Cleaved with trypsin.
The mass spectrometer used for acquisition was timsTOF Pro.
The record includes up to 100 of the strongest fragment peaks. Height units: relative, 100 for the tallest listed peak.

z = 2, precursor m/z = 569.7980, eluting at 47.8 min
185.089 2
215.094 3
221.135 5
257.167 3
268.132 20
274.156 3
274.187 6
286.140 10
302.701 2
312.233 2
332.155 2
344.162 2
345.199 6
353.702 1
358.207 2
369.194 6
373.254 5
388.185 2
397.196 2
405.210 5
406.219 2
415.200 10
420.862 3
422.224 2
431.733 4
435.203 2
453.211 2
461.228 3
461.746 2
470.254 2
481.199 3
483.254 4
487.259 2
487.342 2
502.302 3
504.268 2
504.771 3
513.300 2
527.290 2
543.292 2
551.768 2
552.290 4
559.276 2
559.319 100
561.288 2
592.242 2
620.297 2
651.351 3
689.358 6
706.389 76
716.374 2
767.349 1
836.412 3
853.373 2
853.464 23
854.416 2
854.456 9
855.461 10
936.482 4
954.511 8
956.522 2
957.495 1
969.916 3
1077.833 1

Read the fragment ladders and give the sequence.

Precursor neutral mass is 1137.581 Da (m/z 569.7980, charge state 2+).

y ladder from the C-terminus, baseline water + proton = 19.018:
y2 274.187: +255.169 = a gap that may be R + V (this step gives no order)
y3 373.254: +99.067 = V
y4 502.302: +129.048 = E
y5 559.319: +57.017 = G
y6 706.389: +147.070 = F
y7 853.464: +147.075 = F
y8 954.511: +101.047 = T
Step from the last y ion to MH+: 184.08 = a gap that may be P + S (this step gives no order)

b ions read from the N-terminal end; the starting point is a proton (1.007):
b2 185.089: +184.082 = a gap that may be P + S (this step gives no order)
b3 286.140: +101.051 = T

Reading, N- to C-terminus: <184.082>TFFGEV<255.169> (unresolved stretches are given as masses).

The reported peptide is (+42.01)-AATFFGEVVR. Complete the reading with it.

(+42.01)-AA accounts for the 184.082 gap (calc. 184.085).
VR accounts for the 255.169 gap (calc. 255.170).
Calculated mass 1137.582 Da; observed 1137.581 Da.

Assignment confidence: very strong
Assigned peaks: 185.09 b(2), 268.13 b(3)-H2O, 274.19 y(2), 286.14 b(3), 353.70 y(6)(2+), 373.25 y(3), 415.20 b(4)-H2O, 453.21 internal TFFG, 502.30 y(4), 504.27 y(9)-H2O(2+), 504.77 y(9)-NH3(2+), 559.32 y(5), 561.29 precursor-NH3(2+), 689.36 y(6)-NH3, 706.39 y(6), 853.46 y(7), 936.48 y(8)-H2O, 954.51 y(8)